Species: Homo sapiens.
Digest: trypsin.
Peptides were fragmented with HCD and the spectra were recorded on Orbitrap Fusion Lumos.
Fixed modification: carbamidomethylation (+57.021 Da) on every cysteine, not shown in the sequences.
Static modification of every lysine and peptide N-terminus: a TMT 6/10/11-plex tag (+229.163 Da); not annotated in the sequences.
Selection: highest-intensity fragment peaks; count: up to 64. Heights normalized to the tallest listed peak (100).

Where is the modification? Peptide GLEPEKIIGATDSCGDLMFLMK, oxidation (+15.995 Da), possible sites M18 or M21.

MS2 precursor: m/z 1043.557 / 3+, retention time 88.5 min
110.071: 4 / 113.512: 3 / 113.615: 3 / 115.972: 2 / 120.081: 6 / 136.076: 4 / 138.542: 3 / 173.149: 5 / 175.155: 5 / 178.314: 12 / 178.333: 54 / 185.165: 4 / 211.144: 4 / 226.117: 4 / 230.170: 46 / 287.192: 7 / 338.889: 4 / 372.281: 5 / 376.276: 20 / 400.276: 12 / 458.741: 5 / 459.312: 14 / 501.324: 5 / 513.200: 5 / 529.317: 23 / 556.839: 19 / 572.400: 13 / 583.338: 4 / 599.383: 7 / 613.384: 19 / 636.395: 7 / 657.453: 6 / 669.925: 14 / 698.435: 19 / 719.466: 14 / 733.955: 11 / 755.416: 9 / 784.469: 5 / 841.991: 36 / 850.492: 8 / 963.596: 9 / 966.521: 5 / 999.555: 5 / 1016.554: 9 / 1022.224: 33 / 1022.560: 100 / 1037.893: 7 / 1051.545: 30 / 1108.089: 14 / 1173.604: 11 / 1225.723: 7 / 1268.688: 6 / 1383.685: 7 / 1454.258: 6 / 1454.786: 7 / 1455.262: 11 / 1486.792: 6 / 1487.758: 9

site: M21 | peptide: GLEPEKIIGATDSCGDLMFLM[+15.9949]K. Modification at M21 explains y3+ at 636.395 and b18++ at 1173.604; modification at M18 does not.

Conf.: 0.98
Explained peaks: 120.081 (F immonium) | 230.170 (tag ion) | 287.192 (b1+) | 372.281 (a2+) | 376.276 (y1+) | 400.276 (b2+) | 459.312 (y2-CH4SO+) | 501.324 (a3+) | 529.317 (b3+) | 556.839 (b6++) | 572.400 (y3-CH4SO+) | 613.384 (b7++) | 636.395 (y3+) | 669.925 (b8++) | 698.435 (b9++) | 719.466 (y4-CH4SO+) | 733.955 (b10++) | 755.416 (b5+) | 784.469 (b11++) | 841.991 (b12++) | 963.596 (y6-CH4SO+) | 1022.224 (precursor-CH4SO+++) | 1022.560 (precursor-CH4SO+++ iso1) | 1037.893 (precursor-NH3+++) | 1051.545 (b16++) | 1108.089 (b17++) | 1173.604 (b18++)